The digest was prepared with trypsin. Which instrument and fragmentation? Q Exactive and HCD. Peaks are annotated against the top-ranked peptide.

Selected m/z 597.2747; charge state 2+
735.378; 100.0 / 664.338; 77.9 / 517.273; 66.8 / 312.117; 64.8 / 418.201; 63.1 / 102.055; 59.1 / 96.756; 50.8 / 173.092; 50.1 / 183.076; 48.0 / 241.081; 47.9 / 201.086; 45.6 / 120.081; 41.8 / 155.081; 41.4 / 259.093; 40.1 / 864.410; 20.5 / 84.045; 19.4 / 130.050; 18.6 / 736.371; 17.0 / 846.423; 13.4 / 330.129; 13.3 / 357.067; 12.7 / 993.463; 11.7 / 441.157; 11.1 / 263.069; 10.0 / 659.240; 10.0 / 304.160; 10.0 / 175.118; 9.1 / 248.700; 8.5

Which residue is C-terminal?
Arginine, written R.

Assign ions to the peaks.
{"175.118": "y1+ +R", "304.160": "y2+ +E", "418.201": "y3+ +N", "517.273": "y4+ +V", "664.338": "y5+ +F", "735.378": "y6+ +A", "864.410": "y7+ +E", "993.463": "y8+ +E", "201.086": "b2+ +EA", "330.129": "b3+ +E", "183.076": "b2-H2O+", "312.117": "b3-H2O+", "441.157": "b4-H2O+", "102.055": "a1+", "173.092": "a2+", "241.081": "internal-EE-H2O", "259.093": "internal-EE", "84.045": "imm. E-H2O", "120.081": "imm. F"}

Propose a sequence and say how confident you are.
EAEEAFVNER, 99%